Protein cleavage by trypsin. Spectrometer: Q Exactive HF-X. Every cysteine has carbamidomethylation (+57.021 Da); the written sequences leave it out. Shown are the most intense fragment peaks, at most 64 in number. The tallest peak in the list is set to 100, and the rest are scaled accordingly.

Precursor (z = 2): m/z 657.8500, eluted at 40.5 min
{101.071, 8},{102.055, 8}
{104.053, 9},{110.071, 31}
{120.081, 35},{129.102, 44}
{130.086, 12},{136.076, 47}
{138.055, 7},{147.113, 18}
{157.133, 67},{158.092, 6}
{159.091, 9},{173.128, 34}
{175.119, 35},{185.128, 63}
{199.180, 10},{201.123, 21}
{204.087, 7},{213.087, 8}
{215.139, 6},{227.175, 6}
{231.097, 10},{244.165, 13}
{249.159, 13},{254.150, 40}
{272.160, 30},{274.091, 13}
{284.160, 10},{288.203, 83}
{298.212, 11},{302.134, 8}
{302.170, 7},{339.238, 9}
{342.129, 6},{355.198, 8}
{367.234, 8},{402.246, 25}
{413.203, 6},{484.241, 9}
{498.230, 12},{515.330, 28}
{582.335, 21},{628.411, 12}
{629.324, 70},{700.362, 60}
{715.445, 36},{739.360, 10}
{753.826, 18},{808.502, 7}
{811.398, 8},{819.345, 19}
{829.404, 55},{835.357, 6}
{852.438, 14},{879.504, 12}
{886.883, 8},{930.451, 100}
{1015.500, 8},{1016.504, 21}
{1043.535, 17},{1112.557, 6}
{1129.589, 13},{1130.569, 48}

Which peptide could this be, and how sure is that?
ALSLTEAPEDLR (firm)

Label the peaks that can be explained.
mz,ion
102.055,immonium E
157.133,a(2)
158.092,y(1)-NH3
173.128,internal LS-CO
175.119,y(1)
185.128,b(2)
201.123,internal LS
213.087,internal TE-H2O
215.139,internal LT
231.097,internal TE
244.165,a(3)
254.150,b(3)-H2O
272.160,b(3)
284.160,internal SLT-H2O
288.203,y(2)
302.134,internal TEA
302.170,internal SLT
342.129,internal PED
367.234,b(4)-H2O
629.324,y(5)
700.362,y(6)
811.398,y(7)-H2O
829.404,y(7)
930.451,y(8)
1043.535,y(9)
1112.557,y(10)-H2O
1130.569,y(10)

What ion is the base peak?
The ion y(8) gives the peak at m/z 930.451; it corresponds to the last 8 residues (TEAPEDLR), charge 1+.